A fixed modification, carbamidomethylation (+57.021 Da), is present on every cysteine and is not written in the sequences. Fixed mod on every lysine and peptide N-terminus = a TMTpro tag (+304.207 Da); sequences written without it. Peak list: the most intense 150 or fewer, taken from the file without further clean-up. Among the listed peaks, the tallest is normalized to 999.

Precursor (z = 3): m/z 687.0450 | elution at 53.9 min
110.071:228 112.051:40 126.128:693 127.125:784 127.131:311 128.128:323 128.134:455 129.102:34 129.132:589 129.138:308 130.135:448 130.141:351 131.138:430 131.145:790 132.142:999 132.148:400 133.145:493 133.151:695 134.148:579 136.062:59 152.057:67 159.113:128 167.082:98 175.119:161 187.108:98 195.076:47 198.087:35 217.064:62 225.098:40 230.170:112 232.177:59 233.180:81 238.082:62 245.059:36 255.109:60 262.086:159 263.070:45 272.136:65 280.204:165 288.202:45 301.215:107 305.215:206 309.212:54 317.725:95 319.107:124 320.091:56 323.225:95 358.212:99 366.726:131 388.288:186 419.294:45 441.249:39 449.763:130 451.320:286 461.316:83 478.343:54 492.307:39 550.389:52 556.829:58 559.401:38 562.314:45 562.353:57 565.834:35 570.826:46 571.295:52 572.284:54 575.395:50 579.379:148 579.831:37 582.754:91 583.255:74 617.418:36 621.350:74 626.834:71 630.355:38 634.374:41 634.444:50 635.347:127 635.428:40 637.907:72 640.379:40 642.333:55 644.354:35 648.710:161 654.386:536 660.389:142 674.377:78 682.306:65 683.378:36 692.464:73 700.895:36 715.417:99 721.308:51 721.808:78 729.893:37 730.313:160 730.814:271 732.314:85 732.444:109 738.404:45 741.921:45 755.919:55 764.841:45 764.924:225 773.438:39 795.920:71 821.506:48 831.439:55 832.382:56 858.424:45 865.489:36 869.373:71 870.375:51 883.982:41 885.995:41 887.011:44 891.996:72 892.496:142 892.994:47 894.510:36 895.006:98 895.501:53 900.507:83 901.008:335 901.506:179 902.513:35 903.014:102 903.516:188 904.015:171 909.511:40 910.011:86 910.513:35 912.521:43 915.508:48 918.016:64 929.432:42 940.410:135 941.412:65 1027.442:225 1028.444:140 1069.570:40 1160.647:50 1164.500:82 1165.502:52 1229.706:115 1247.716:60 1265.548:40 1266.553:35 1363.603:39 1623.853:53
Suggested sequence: RRDPS[Phospho]LEEIQK - very strong, 99%
Molecular formula: C73[13C]14H150N21[15N]4O29P
Theoretical neutral mass: 2058.1120 Da
Mass error: +0.6 ppm
Bond coverage: 7 of 10
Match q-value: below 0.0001
Protein: Stathmin-4 (STMN4, Q9H169)
Residues: 86-96
Protein's organism: Homo sapiens
Measured neutral mass: 2058.113 Da
Assigned peaks:
132.142: reporter
131.145: reporter
127.125: reporter
133.151: reporter
126.128: reporter
129.132: reporter
134.148: reporter
654.386: parent-H3PO4 3+
133.145: reporter
128.134: reporter
130.135: reporter
131.138: reporter
132.148: reporter
130.141: reporter
128.128: reporter
127.131: reporter
129.138: reporter
451.320: y1
305.215: tag ion
579.379: y2
366.726: b3 2+
449.763: b5-H3PO4 2+
635.347: b8-H3PO4 2+
1229.706: y8-H3PO4
732.444: b3
358.212: b3-NH3 2+
715.417: b3-NH3
461.316: b1
692.464: y3
562.353: y2-NH3
755.919: b10-H3PO4 2+
309.212: b2 2+
821.506: y4
570.826: b7-H3PO4 2+
617.418: b2

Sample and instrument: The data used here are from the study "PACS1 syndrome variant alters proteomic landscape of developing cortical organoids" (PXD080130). The sample was sourced from Homo sapiens. Recorded for this sample: material: cortical organoids. Protease: trypsin. Spectra were recorded on Orbitrap Fusion Lumos using HCD fragmentation.